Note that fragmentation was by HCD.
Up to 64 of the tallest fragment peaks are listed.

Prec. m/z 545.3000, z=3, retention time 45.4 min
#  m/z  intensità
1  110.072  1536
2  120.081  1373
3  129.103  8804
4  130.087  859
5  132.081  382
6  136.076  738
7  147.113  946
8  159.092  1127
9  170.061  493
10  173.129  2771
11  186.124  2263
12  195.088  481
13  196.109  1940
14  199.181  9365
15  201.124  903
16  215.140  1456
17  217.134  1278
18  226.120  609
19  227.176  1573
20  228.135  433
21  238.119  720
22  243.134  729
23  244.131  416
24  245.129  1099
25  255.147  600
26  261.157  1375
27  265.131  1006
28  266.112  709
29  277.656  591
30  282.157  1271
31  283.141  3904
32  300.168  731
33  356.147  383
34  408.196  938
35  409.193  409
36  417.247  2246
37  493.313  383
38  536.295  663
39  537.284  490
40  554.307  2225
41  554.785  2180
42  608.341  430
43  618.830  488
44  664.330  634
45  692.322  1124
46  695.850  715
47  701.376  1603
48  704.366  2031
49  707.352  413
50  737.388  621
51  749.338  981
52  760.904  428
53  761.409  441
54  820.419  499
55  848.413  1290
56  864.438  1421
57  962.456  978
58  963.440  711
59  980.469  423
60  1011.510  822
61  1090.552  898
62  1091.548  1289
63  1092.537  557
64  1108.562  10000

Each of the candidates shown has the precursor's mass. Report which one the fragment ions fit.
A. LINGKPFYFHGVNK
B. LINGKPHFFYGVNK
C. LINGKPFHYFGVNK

Answer: A
A count of matched b and y ions gives 14 for A, 10 for B and 11 for C.

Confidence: firm, 99%
Annotated peaks: 110.07 -> H immonium, 120.08 -> F immonium, 129.10 -> y1-H2O, 130.09 -> y1-NH3, 136.08 -> Y immonium, 147.11 -> y1, 186.12 -> internal GK, 195.09 -> internal HG, 199.18 -> a2, 217.13 -> internal PF-CO, 227.18 -> b2, 228.14 -> internal IN, 244.13 -> y2-NH3, 245.13 -> internal PF, 261.16 -> y2, 277.66 -> y5^2, 300.17 -> internal NGK, 408.20 -> internal PFY, 417.25 -> y4, 537.28 -> y5-NH3, 554.31 -> y5, 554.79 -> y9^2, 618.83 -> y10^2, 692.32 -> internal PFYFH, 695.85 -> y12-NH3^2, 701.38 -> y6, 704.37 -> y12^2, 749.34 -> internal PFYFHG, 760.90 -> y13^2, 761.41 -> y13^2 M+1, 864.44 -> y7, 1011.51 -> y8, 1108.56 -> y9